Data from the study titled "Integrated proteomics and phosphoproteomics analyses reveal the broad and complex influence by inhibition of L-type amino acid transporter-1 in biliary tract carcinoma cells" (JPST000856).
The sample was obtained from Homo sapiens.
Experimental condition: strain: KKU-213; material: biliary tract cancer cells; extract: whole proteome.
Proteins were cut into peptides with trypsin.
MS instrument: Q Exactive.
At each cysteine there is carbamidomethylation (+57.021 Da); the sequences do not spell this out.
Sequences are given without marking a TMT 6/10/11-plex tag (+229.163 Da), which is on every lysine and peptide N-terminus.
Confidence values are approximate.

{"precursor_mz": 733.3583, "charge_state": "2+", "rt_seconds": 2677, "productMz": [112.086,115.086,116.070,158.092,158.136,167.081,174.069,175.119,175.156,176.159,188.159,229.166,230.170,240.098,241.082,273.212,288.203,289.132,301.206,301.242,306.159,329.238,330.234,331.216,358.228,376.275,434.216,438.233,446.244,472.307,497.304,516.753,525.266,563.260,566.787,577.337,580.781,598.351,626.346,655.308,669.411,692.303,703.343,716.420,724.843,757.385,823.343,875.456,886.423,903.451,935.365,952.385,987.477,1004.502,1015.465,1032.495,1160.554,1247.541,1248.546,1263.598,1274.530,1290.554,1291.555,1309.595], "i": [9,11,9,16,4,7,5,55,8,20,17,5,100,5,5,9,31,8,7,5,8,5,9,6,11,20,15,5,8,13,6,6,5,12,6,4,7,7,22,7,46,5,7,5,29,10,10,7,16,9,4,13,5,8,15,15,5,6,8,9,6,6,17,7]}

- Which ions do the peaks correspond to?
  112.086 → Imm-R-NH3
158.092 → y1-NH3
175.119 → y1
230.170 → intact tag
289.132 → y2-NH3
306.159 → y2
330.234 → a1
358.228 → b1
434.216 → y3
497.304 → b2-NH3
516.753 → b6++
563.260 → y4
580.781 → b7++
626.346 → b3-NH3
692.303 → y5
724.843 → prec-NH3++
757.385 → b4-NH3
823.343 → y6
875.456 → a5
886.423 → b5-NH3
903.451 → b5
935.365 → y7-NH3
952.385 → y7
1004.502 → a6
1015.465 → b6-NH3
1032.495 → b6
1160.554 → b7

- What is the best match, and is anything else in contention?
  QREMEEQMR
Certainty: 99%

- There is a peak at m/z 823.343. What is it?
  It is y6 at m/z 823.343: the last 6 residues (MEEQMR), charge 1+.

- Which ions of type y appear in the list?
  y1, y2, y3, y4, y5, y6 and y7.

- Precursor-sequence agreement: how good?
  The deviation from the calculated m/z of 733.3581 is +0.3 ppm.

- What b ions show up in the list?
  b1, b5, b6 and b7.